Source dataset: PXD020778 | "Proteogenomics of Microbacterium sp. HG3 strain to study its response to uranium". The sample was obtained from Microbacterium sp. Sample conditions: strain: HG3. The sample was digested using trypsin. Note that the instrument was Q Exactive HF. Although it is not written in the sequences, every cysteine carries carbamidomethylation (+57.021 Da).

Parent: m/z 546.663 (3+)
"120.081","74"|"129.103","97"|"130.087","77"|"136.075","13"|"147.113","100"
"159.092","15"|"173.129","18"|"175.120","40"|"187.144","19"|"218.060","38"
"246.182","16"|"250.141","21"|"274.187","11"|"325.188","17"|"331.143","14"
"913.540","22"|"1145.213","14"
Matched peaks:
| m/z | ion |
|---|---|
| 147.113 | y1 |
| 246.182 | y2 |
| 913.540 | y8 |
| 250.141 | b4 2+ |
| 129.103 | y1-H2O |
| 130.087 | y1-NH3 |
| 325.188 | int(IPN) |
First choice: RRADLIPNLIETVK - favoured, 80%; or RRADLLPNLIETVK - outside chance, 10%
Measured neutral mass: 1636.967 Da